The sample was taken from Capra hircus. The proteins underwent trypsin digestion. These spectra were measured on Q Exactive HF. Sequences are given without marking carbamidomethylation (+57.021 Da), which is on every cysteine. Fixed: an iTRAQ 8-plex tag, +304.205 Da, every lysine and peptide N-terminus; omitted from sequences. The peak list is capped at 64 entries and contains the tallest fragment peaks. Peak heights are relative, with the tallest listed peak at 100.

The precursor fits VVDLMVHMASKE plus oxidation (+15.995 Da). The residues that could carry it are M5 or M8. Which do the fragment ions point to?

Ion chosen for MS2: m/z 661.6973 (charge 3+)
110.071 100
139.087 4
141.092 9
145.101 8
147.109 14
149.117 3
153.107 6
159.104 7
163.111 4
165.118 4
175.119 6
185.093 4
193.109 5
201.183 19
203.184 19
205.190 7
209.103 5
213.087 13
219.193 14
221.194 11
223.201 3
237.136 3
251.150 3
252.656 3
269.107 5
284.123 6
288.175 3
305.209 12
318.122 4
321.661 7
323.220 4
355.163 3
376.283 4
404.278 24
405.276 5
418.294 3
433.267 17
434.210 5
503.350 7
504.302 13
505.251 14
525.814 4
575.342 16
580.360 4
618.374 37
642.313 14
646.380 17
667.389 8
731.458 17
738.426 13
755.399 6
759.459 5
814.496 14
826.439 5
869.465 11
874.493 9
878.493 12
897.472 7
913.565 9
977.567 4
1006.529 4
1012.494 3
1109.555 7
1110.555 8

The peptide is VVDLM(ox)VHMASKE; the site is M5. A modification at M5 accounts for y(5) at 869.465, b(5) at 878.493 and b(6) at 977.567, whereas one at M8 does not.

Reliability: 99%
Assigned peaks: 580.360 y(2), 667.389 y(3), 738.426 y(4), 869.465 y(5), 1006.529 y(6), 404.278 b(1), 503.350 b(2), 618.374 b(3), 731.458 b(4), 878.493 b(5), 977.567 b(6), 814.496 b(5)-CH4SO, 913.565 b(6)-CH4SO, 376.283 a(1), 110.071 Imm-H, 305.209 cleaved tag
Looks chimeric with: QAAAIDPDAALHAVCR (3+), giving 175.119 y(1), 505.251 y(4), 575.342 b(3), 642.313 y(5), 646.380 b(4), 755.399 y(6), 759.459 b(5), 874.493 b(6), 897.472 y(8), 1012.494 y(9), 1109.555 y(10)